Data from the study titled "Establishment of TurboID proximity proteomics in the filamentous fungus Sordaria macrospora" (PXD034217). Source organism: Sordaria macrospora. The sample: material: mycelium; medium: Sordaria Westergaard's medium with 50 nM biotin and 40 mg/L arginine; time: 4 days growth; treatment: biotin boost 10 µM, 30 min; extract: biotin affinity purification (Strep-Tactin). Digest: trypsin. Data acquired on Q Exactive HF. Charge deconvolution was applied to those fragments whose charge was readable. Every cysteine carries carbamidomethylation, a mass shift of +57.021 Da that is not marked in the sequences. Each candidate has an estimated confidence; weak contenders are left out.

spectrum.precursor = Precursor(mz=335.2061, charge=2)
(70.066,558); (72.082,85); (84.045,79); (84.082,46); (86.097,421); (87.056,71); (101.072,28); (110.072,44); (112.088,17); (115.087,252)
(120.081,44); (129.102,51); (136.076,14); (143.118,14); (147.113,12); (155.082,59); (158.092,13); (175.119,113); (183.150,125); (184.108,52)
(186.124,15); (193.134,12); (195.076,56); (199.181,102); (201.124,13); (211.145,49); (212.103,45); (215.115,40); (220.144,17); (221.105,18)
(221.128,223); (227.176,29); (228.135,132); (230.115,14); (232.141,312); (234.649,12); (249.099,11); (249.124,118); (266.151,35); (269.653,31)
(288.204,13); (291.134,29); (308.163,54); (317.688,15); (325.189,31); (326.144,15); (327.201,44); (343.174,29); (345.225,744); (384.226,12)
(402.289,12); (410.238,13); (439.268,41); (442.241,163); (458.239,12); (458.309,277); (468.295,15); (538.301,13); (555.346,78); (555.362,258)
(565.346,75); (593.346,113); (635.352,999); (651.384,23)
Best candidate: GPGLGLR - 0.85
Theoretical neutral mass: 668.3970 Da
Matched intensity: 38%
Backbone bonds with an ion: 5 of 6
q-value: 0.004
Organism: Sordaria macrospora
Ion assignments: y1 175.12, y2 288.20, y3 345.23, y4 458.31, b2 155.08, b3 212.10, b4 325.19, y1-NH3 158.09, a3 184.11, internal-GLG 228.14, Imm-P 70.07, Imm-L/I 86.10, Imm-R-NH3 112.09